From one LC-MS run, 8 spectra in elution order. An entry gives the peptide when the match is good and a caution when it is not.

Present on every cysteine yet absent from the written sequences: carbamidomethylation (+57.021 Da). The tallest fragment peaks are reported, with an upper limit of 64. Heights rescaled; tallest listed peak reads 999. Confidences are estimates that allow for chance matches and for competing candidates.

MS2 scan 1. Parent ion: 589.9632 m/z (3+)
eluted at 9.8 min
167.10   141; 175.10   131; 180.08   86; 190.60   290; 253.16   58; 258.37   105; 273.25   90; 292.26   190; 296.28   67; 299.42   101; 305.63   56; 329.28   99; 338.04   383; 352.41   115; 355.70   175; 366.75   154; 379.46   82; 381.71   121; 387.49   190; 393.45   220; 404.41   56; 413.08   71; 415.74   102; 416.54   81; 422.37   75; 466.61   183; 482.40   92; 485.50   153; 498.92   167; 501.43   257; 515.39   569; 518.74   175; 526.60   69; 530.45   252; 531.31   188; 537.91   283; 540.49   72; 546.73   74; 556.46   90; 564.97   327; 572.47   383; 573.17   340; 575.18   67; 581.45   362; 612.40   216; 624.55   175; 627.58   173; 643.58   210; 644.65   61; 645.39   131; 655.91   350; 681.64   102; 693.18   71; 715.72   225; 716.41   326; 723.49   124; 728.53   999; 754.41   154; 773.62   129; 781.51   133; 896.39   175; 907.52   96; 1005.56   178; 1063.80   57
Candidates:
#1 DDRAGAAAPTAQQKPDR: near certain
Mods: none | Precursor mass error: +1.0 ppm | Bond coverage: 5 of 16 | Protein: Secreted protein (SLIV_36430, A0ABN4ELR6)
Assignments: {"175.10": "y1", "258.37": "b5²⁺ or y4²⁺", "273.25": "y2-NH3", "329.28": "b7²⁺", "387.49": "y3 or b3", "404.41": "b9-H2O²⁺", "515.39": "y4 or b5", "556.46": "y10²⁺", "627.58": "y12²⁺ or b13²⁺", "643.58": "y5", "644.65": "y5 13C", "655.91": "y13²⁺", "728.53": "b8"}

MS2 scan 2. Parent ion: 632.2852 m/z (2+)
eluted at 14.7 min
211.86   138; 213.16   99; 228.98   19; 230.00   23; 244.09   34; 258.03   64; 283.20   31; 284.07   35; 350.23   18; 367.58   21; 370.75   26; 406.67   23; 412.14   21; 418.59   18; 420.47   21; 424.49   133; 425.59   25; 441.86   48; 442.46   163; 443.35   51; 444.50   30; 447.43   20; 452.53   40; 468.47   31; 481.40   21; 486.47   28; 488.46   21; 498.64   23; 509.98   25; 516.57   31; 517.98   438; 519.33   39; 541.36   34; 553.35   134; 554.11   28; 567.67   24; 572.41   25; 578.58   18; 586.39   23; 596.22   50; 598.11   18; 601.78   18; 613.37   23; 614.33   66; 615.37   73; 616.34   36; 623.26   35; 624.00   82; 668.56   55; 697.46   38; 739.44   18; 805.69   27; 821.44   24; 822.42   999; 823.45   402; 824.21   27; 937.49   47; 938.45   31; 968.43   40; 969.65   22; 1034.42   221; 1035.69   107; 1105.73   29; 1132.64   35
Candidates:
#1 GTAPDPGTDRYN: near certain
Mods: none | Precursor mass error: +2.5 ppm | Bond coverage: 7 of 11 | Protein: N-acetylmuramoyl-L-alanine amidase (SLIV_27125, A0ABM5R7J6)
Assignments: {"213.16": "b3-NH3", "424.49": "b5-H2O", "425.59": "b5-H2O 13C", "442.46": "b5", "443.35": "b5 13C", "517.98": "y9²⁺", "553.35": "y10²⁺", "596.22": "b7", "668.56": "y5", "697.46": "b8", "822.42": "y7", "823.45": "y7 13C", "937.49": "y8", "938.45": "y8 13C", "968.43": "b10", "1034.42": "y9"}

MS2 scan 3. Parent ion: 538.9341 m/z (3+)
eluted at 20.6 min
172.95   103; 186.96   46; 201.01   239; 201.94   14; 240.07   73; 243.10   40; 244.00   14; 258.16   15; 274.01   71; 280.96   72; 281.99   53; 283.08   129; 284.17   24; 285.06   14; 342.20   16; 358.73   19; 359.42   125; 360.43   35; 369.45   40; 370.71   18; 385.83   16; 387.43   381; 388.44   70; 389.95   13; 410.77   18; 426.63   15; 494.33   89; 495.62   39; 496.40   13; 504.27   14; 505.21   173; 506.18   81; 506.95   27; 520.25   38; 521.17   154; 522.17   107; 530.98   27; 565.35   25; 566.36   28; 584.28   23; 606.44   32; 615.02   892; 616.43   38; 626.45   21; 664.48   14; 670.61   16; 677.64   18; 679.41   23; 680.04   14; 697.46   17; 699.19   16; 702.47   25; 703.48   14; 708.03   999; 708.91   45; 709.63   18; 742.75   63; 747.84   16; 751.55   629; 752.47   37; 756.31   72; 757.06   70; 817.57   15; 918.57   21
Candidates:
#1 ISGEPAAATDHAFTAR: near certain
Mods: none | Precursor mass error: +0.4 ppm | Bond coverage: 10 of 15 | Protein: Esterase (SLIV_07595, A0ABM5QXM2)
Assignments: {"201.01": "b2", "283.08": "y5²⁺", "387.43": "b4", "388.44": "b4 13C", "494.33": "y4", "530.98": "y10²⁺", "565.35": "y5", "566.36": "y11²⁺", "615.02": "y12²⁺", "626.45": "b7", "702.47": "y6", "703.48": "y6 13C", "708.03": "y14²⁺", "751.55": "y15²⁺", "918.57": "y8"}

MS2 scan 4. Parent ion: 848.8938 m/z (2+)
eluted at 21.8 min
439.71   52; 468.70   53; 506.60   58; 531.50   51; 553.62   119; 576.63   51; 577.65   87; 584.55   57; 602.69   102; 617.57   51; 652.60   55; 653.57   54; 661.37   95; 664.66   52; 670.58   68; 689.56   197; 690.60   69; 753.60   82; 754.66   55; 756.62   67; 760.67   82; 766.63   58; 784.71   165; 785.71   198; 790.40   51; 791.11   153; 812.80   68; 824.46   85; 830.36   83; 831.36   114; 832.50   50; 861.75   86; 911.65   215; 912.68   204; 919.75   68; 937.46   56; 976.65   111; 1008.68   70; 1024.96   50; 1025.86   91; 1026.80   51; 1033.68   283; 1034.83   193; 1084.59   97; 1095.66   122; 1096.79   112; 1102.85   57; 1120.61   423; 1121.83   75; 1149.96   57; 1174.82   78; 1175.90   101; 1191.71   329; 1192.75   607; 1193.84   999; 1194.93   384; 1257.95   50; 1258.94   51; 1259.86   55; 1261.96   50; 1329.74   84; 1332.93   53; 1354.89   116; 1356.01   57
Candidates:
#1 AEAAYASGDTASALAN(+0.98)GR: very likely
Mods: deamidation on N16 | Precursor mass error: +1.8 ppm | Bond coverage: 10 of 17 | Protein: Secreted protein (SLIV_07145, A0ABM5QX61)
Assignments: {"531.50": "y5", "584.55": "y6-H2O", "602.69": "y6", "689.56": "y7", "690.60": "y7 13C", "760.67": "y8", "861.75": "y9", "937.46": "b10", "976.65": "y10", "1008.68": "b11", "1033.68": "y11", "1034.83": "y11 13C", "1095.66": "b12", "1120.61": "y12", "1191.71": "y13", "1332.93": "b15-H2O", "1354.89": "y14", "1356.01": "y14 13C"}

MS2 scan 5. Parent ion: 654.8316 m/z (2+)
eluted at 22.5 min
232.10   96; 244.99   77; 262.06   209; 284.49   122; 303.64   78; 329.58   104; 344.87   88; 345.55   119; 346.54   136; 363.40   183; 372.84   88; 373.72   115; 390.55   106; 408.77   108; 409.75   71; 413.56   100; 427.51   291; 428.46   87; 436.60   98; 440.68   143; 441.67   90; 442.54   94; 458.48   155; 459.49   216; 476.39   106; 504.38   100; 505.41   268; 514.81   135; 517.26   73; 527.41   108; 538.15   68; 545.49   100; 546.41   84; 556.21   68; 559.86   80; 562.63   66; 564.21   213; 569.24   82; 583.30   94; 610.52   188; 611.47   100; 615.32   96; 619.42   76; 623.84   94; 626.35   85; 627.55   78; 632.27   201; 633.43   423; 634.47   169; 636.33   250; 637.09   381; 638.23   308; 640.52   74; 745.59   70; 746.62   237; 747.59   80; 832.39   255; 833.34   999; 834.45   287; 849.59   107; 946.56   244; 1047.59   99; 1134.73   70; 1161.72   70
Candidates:
#1 FNTLSIQN(+0.98)SAGR: very likely
#2 FNTLSIQ(+0.98)NSAGR: long shot
Mods: deamidation on N8 | Precursor mass error: +1.3 ppm | Bond coverage: 10 of 11 | Protein: Secreted protein (SLIV_07145, A0ABM5QX61)
Assignments, assuming the first: {"232.10": "y2", "262.06": "b2", "363.40": "b3", "390.55": "y4", "458.48": "b4-H2O", "476.39": "b4", "505.41": "y5", "545.49": "b5-H2O", "633.43": "y6", "634.47": "y6 13C", "746.62": "y7", "747.59": "y7 13C", "833.34": "y8", "834.45": "y8 13C", "946.56": "y9", "1047.59": "y10", "1134.73": "b11", "1161.72": "y11"}

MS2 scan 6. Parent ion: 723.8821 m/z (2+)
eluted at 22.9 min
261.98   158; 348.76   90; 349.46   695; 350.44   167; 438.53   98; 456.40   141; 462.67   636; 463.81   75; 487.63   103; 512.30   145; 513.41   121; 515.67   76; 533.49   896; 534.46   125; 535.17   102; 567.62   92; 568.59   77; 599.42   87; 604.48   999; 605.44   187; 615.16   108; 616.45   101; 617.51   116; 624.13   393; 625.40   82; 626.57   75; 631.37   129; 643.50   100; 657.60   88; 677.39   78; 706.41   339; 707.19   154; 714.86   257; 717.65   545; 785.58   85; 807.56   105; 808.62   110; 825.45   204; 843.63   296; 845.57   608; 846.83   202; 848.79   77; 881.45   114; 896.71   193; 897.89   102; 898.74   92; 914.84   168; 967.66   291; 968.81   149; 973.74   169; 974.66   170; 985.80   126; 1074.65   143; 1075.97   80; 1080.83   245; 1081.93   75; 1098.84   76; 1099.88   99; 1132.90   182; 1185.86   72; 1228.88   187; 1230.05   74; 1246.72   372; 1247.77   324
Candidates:
#1 TVN(+0.98)GTQQLAALSSR: very likely
Mods: deamidation on N3 | Precursor mass error: +1.5 ppm | Bond coverage: 10 of 13 | Protein: Esterase (SLIV_07140, A0ABN4DRQ2)
Assignments: {"349.46": "y3", "350.44": "y3 13C", "456.40": "b5-H2O", "462.67": "y4", "463.81": "y4 13C", "487.63": "y9²⁺", "515.67": "y5-H2O", "533.49": "y5", "534.46": "y5 13C", "604.48": "y6", "605.44": "y6 13C", "624.13": "y12²⁺", "714.86": "parent-H2O²⁺", "717.65": "y7", "825.45": "b8-H2O", "843.63": "b8", "845.57": "y8", "896.71": "b9-H2O", "897.89": "b9-H2O 13C", "914.84": "b9", "967.66": "b10-H2O", "968.81": "b10-H2O 13C", "973.74": "y9", "985.80": "b10", "1074.65": "y10", "1080.83": "b11-H2O", "1081.93": "b11-H2O 13C", "1098.84": "b11", "1185.86": "b12", "1228.88": "y12-H2O", "1230.05": "y12-H2O 13C", "1246.72": "y12", "1247.77": "y12 13C"}

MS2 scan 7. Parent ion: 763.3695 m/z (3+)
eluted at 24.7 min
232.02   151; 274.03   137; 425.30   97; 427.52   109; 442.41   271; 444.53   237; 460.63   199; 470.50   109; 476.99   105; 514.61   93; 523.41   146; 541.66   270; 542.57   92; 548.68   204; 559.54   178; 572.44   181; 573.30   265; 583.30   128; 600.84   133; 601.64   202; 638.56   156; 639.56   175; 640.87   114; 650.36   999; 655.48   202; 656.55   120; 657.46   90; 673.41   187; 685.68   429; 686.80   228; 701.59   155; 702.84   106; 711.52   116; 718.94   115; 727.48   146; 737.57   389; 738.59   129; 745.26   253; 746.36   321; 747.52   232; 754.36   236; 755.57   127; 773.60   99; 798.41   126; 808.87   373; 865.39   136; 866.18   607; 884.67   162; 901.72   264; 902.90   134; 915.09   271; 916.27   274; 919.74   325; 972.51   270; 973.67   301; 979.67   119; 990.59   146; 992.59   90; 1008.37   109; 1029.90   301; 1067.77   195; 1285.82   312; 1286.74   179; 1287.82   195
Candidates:
#1 DGTGEVNVFAPGDLGTGEKPDGR: near certain
Mods: none | Precursor mass error: +6.6 ppm | Bond coverage: 11 of 22 | Protein: Secreted protein (SLIV_35580, A0ABN4E4M7)
Assignments: {"427.52": "y4-NH3", "442.41": "b5-H2O", "444.53": "y4", "559.54": "b6", "572.44": "y5", "601.64": "y12²⁺", "655.48": "b7-H2O", "673.41": "b7", "685.68": "y14²⁺", "701.59": "y6", "808.87": "y16²⁺", "901.72": "b9-H2O", "902.90": "b9-H2O 13C", "919.74": "b9", "973.67": "b10-NH3", "979.67": "y19²⁺", "990.59": "b10", "1008.37": "y20²⁺", "1029.90": "y10"}

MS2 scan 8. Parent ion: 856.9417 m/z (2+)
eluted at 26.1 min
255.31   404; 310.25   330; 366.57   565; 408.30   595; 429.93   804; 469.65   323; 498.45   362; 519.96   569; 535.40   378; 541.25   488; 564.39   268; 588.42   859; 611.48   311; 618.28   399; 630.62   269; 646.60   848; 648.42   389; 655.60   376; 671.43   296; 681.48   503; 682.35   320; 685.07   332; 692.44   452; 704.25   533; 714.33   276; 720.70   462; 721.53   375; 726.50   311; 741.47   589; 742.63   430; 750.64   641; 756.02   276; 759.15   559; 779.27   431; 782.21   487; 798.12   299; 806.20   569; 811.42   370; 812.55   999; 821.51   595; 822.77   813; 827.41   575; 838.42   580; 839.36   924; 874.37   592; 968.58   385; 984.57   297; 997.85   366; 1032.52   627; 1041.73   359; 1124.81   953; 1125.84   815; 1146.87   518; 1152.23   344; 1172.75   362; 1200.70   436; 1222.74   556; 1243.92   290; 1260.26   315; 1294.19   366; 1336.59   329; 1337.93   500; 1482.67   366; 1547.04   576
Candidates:
#1 AGLVGAADLAREPDPIM(+15.99) picked at isotope +1: likely
#2 AGLVGAADLAREPDP(+15.99)IM picked at isotope +1: long shot
Protein: Glucokinase (glkA, P0A4E2)
Assignments, assuming the first: {"588.42": "y5", "655.60": "b8", "1124.81": "b12", "1125.84": "b12 13C", "1172.75": "y10", "1243.92": "y11", "1547.04": "b16"}

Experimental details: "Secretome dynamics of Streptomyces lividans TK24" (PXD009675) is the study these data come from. Source organism: Streptomyces lividans TK24. The study follows how the secreted proteome of Streptomyces lividans TK24 changes with growth medium and growth phase. Cultures were grown in minimal medium, minimal medium with casamino acids, nutrient broth or phage medium. Culture supernatants were sampled in mid-log, late-log and stationary phase, with biological replicates. The peptides result from digestion with trypsin. Ions fragmented via CID. Fragment tolerance: 0.5 m/z.